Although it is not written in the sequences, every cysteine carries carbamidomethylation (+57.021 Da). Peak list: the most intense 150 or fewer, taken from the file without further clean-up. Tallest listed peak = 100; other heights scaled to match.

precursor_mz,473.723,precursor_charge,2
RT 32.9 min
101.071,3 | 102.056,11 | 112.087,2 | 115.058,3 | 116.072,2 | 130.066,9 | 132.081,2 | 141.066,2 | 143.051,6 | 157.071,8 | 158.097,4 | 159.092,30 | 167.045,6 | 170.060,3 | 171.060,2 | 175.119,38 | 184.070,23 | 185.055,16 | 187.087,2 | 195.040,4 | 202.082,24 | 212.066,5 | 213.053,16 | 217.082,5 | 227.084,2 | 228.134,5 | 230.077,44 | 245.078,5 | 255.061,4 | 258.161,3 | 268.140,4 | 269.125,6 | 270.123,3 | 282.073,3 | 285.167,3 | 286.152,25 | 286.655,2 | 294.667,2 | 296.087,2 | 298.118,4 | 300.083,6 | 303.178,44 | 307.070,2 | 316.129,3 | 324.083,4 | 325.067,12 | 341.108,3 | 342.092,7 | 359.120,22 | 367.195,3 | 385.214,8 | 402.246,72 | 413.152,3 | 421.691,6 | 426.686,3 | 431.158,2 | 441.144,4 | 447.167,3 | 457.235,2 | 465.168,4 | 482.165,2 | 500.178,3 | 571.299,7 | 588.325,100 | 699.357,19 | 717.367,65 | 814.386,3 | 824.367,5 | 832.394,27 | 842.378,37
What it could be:
- NDEWVQR | 0.99
Modifications: none
Calculated mass: 945.4304 Da
Share of listed intensity explained: 72%
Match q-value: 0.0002
Measured neutral mass: 945.431 Da
Specificity: one end was not made by the enzyme
Fragment annotation: 101.071: Q immonium; 102.056: E immonium; 112.087: R-NH3 immonium; 159.092: W immonium; 175.119: y1; 202.082: a2; 212.066: b2-H2O; 213.053: b2-NH3; 217.082: internal DE-CO; 228.134: internal VQ; 230.077: b2; 245.078: internal DE; 285.167: y2-H2O; 286.152: y2-NH3; 294.667: y4++; 298.118: internal EW-H2O; 303.178: y2; 316.129: internal EW; 341.108: b3-H2O; 342.092: b3-NH3; 359.120: b3; 402.246: y3; 431.158: internal DEW; 571.299: y4-NH3; 588.325: y4; 699.357: y5-H2O; 717.367: y5; 814.386: y6-H2O; 832.394: y6

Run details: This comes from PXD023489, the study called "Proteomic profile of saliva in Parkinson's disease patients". Sample organism: Homo sapiens. Digestion: trypsin. Spectra were acquired on Q Exactive.